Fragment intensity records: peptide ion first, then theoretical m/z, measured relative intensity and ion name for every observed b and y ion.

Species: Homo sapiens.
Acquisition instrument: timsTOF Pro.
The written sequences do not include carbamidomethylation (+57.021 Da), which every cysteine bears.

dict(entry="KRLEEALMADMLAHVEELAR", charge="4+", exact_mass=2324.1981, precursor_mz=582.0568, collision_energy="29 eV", mz=[427.230,364.208,420.751,677.843,617.325,486.271,328.690,579.303,743.363,398.287,642.324,701.365,462.749,656.373,853.453,584.811,519.291,727.410,488.283,924.490,799.905,716.394,1037.574,285.203,840.494,359.240,971.534,527.330,1354.678], rel_int=[100,98,90,83,73,66,62,62,59,56,55,50,50,50,45,42,40,40,37,37,36,28,23,23,22,21,20,10,10], ion=["y7(2+)","b6(2+)","b7(2+)","y12(2+)","y5","b8(2+)","b5(2+)","b10(2+)","y13(2+)","b3","y11(2+)","b12(2+)","y8(2+)","b5","y7","y10(2+)","y9(2+)","b6","y4","y8","y14(2+)","y6","y9","b2","b7","y3","b8","b4","y12"])

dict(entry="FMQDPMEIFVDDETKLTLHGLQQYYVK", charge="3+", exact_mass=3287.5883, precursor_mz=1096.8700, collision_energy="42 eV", mz=[522.202,1384.204,1335.678,1149.094,407.175,1135.589,1238.558,828.425,279.116,1505.747,1146.040,619.254,968.512,1248.674,1441.718,879.338,1075.560,1440.683], rel_int=[100,79,52,49,48,41,40,39,38,33,30,25,20,19,12,9,8,8], ion=["b4","y23(2+)","y22(2+)","y19(2+)","b3","y9","b10","y6","b2","y25(2+)","b19(2+)","b5","y16(2+)","y10","y24(2+)","b7","y18(2+)","b24(2+)"])

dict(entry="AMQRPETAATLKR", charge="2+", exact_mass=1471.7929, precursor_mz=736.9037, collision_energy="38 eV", mz=[487.245,588.383,986.563,956.462,760.468,659.420,713.340,889.510], rel_int=[100,73,65,52,23,19,19,19], ion=["b4","y5","y9","b9","y7","y6","b6","y8"])

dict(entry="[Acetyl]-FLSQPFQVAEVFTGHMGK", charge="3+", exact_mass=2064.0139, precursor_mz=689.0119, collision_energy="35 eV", mz=[777.371,630.303,876.440,438.723,529.255,1005.482,1076.519,774.387,518.261,538.763,890.441,762.382,1303.646,652.327,1060.546,335.175,989.509,588.298,472.234,1175.588,389.189,503.245,838.417,615.314,390.202,1547.767,725.861], rel_int=[100,89,85,82,75,73,72,66,50,48,48,41,39,38,38,35,34,33,31,30,29,28,25,23,9,9,7], ion=["y7","y6","y8","y8(2+)","y5","y9","y10","y14(2+)","b4","y10(2+)","b7","b6","y12","y12(2+)","b9","y3","b8","y11(2+)","y4","y11","y7(2+)","y9(2+)","y15(2+)","b5","b3","y14","y13(2+)"])

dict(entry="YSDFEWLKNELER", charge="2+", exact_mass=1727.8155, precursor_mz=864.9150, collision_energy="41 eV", mz=[660.331,642.241,366.130,901.510,546.288,788.426,941.404,1478.727,513.198,304.162,1087.589,417.246,828.320,1216.632], rel_int=[100,96,83,76,72,48,39,29,28,25,12,10,9,9], ion=["y5","b5","b3","y7","y4","y6","b7","y11","b4","y2","y8","y3","b6","y9"])

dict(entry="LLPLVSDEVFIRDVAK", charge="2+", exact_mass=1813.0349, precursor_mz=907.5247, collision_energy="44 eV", mz=[317.218,1076.610,536.381,848.499,324.228,1191.637,701.430,437.312,218.150,588.346,227.175,1377.737,947.567,1278.669], rel_int=[100,90,82,75,73,71,66,61,58,58,42,27,25,13], ion=["y3","y9","b5","y7","b3","y10","y6","b4","y2","y5","b2","y12","y8","y11"])

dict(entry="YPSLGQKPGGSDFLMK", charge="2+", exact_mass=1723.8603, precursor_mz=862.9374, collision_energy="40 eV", mz=[797.386,278.153,1187.569,348.155,854.408,951.460,1447.722,774.414,1079.555], rel_int=[100,91,49,46,40,29,19,16,16], ion=["y7","y2","b12","b3","y8","y9","b14","b7","y10"])

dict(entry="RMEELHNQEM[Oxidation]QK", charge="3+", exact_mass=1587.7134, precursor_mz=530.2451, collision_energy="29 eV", mz=[465.709,546.234,519.743,659.318,584.264,288.149,657.782,793.351,398.692,455.714,522.251,721.811,910.420,551.249,796.377,417.191,422.207,679.308,1301.579], rel_int=[100,90,90,69,67,52,44,43,42,41,36,33,30,27,27,23,19,19,9], ion=["y7(2+)","b4","b8(2+)","b5","b9(2+)","b2","b10(2+)","y6","b6(2+)","b7(2+)","y8(2+)","b11(2+)","b7","y4","b6","b3","y3","y5","y10"])

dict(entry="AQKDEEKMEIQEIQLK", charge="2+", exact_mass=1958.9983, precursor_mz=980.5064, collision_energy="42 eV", mz=[1000.567,630.382,388.255,1517.788,260.197,200.103,960.445,701.310,501.340,1202.572,829.405,443.225,758.441,1131.608,1572.757,1259.703,871.525,1089.488,572.267], rel_int=[100,79,77,76,73,66,63,59,51,49,41,40,34,34,33,31,17,17,14], ion=["y8","y5","y3","y12","y2","b2","b8","b6","y4","b10","b7","b4","y6","y9","b13","y10","y7","b9","b5"])

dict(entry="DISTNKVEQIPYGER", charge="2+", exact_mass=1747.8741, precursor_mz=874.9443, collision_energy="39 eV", mz=[621.299,659.336,1090.553,361.183,991.484,524.246,758.404,531.241,1128.589,1218.648,1015.505,862.442,734.383,887.447], rel_int=[100,60,60,45,44,34,31,29,29,20,17,10,8,8], ion=["y5","b6","y9","y3","y8","y4","b7","b5","b10","y10","b9","y7","y6","b8"])